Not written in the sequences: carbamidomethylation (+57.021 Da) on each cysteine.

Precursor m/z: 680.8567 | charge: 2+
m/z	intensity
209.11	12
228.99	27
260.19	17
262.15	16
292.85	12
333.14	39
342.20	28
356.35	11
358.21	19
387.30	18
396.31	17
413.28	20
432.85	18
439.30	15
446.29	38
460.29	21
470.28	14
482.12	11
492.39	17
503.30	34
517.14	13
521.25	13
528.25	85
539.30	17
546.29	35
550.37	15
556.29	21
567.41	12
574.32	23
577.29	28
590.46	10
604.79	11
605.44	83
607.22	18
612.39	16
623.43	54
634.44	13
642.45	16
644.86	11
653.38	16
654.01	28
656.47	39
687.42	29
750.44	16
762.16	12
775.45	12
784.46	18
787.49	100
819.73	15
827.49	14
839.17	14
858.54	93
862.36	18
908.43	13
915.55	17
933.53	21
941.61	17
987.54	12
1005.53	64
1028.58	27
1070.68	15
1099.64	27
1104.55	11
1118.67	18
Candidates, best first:
- GGLGAM[Oxidation]AIPMLADK | secure
PTMs: oxidation on M6
Molecular formula: C58H101N15O18S2
Theoretical neutral mass: 1359.6890 Da
Precursor error: +7.2 ppm
Intensity explained: 39%
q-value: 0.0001
Observed mass: 1359.699 Da
Annotated peaks: y2 at 262.15; y3 at 333.14; y4 at 446.29; y5 at 577.29; y7 at 787.49; y8 at 858.54; y9 at 1005.53; y11^2+ at 567.41; b5 at 356.35; b6 at 503.30; b7 at 574.32; b8 at 687.42; b9 at 784.46; b10 at 915.55; b11 at 1028.58; b12 at 1099.64; y9-H2O at 987.54; b7-H2O at 556.29

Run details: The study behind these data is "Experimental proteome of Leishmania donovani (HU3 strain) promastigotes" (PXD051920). Taxonomy: Leishmania donovani. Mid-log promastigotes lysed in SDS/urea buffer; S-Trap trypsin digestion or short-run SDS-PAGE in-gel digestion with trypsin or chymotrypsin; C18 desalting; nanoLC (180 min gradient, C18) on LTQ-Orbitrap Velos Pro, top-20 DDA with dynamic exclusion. Recorded for this sample: strain: HU3; material: promastigote cells; time: mid-logarithmic growth phase; medium: RPMI with 10% fetal bovine serum and hemin. Proteolytic enzyme: trypsin. Instrument used: LTQ Orbitrap Velos. Fragment masses are of low resolution, good to about 0.5 m/z.